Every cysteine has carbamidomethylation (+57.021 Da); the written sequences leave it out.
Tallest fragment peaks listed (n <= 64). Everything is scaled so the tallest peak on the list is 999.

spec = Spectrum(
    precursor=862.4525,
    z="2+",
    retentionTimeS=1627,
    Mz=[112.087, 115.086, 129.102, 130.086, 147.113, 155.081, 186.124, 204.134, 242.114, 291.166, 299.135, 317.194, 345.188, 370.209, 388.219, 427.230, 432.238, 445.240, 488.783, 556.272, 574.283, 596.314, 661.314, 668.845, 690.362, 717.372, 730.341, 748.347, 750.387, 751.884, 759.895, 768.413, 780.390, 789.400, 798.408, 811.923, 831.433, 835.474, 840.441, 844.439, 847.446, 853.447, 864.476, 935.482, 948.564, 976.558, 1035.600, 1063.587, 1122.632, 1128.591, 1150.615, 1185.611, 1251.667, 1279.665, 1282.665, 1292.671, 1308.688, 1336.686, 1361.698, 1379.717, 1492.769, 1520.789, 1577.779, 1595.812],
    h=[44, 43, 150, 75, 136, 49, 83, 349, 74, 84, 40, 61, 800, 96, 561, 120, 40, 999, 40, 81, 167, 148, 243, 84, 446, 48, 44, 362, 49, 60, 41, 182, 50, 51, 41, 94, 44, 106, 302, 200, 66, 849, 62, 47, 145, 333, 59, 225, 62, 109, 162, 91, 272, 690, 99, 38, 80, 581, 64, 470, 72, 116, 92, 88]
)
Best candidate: TSRPPGPGLLSSEGPSGK (99%)
Elemental formula: C73H122N22O26 | Explained intensity: 89% | Residues whose order the peaks leave open: P7-G8
Interpreted peaks:
* 112.087 = immonium R-NH3
* 129.102 = y1-H2O
* 130.086 = y1-NH3
* 147.113 = y1
* 155.081 = int(PG)
* 186.124 = y2-H2O
* 204.134 = y2
* 242.114 = int(GPS)
* 291.166 = y3
* 299.135 = int(GPSG)
* 317.194 = a3
* 345.188 = b3
* 370.209 = y4-H2O
* 388.219 = y4
* 427.230 = y5-H2O
* 432.238 = b9 2+
* 445.240 = y5
* 488.783 = b10 2+
* 556.272 = y6-H2O
* 574.283 = y6
* 596.314 = b6
* 661.314 = y7
* 668.845 = b14 2+
* 690.362 = y15 2+
* 717.372 = b15 2+
* 730.341 = y8-H2O
* 748.347 = y8
* 750.387 = b8
* 751.884 = b16-H2O 2+
* 759.895 = y16-NH3 2+
* 768.413 = y16 2+
* 780.390 = b17-H2O 2+
* 789.400 = b17 2+
* 811.923 = y17 2+
* 853.447 = p-H2O 2+
* 948.564 = a10
* 976.558 = b10
* 1035.600 = a11
* 1063.587 = b11
* 1122.632 = a12
* 1128.591 = y12
* 1150.615 = b12
* 1185.611 = y13
* 1251.667 = a13
* 1279.665 = b13
* 1282.665 = y14
* 1308.688 = a14
* 1336.686 = b14
* 1361.698 = y15-H2O
* 1379.717 = y15
* 1577.779 = b17

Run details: Experimental condition: run type: standard. Fragmentation was done with HCD. These are synthetic peptides, not a digest.